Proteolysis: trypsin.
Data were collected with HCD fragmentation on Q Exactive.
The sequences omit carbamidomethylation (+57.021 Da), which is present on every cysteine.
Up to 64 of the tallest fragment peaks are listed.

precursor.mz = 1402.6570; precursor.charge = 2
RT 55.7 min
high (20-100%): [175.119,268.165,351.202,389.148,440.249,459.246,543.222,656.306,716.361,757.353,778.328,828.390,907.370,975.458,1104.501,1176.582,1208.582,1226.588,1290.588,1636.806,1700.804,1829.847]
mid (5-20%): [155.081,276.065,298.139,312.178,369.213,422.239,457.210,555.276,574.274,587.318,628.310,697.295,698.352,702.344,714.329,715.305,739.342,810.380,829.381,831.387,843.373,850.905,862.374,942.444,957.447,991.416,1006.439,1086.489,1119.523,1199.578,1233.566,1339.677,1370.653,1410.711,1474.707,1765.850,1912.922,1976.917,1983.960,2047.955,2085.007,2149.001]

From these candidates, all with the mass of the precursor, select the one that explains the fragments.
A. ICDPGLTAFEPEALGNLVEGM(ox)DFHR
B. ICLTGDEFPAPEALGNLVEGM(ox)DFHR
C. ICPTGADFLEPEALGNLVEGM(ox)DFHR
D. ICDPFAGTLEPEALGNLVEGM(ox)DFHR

(A)
Totals of matched b and y ions: 26 for A, 15 for B, 19 for C and 20 for D.

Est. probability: 99%
Peak assignments: int. PG at 155.081; y1 at 175.119; int. PGL at 268.165; int. CD at 276.065; int. PEA at 298.139; y2 at 312.178; int. PGLT at 369.213; b3 at 389.148; int. PGLTA at 440.249; y3 at 459.246; b5 at 543.222; y4 at 574.274; int. PGLTAF at 587.318; a6 at 628.310; b6 at 656.306; y12++ at 702.344; y6-CH4SO at 714.329; b7-H2O at 739.342; b7 at 757.353; y6 at 778.328; b8-H2O at 810.380; b8 at 828.390; y7-CH4SO at 843.373; y15++ at 850.905; y7 at 907.370; y8-CH4SO at 942.444; b9-H2O at 957.447; b9 at 975.458; y8 at 1006.439; b10-H2O at 1086.489; b10 at 1104.501; y9 at 1119.523; y22-CH4SO++ at 1176.582; y22-H2O++ at 1199.578; y22++ at 1208.582; y11-CH4SO at 1226.588; y10 at 1233.566; y11 at 1290.588; y12-CH4SO at 1339.677; precursor-CH4SO++ at 1370.653; y13-CH4SO at 1410.711; y13 at 1474.707; y15-CH4SO at 1636.806; y15 at 1700.804; y16-CH4SO at 1765.850; y16 at 1829.847; y17-CH4SO at 1912.922; y17 at 1976.917; y18-CH4SO at 1983.960; y18 at 2047.955; y19-CH4SO at 2085.007; y19 at 2149.001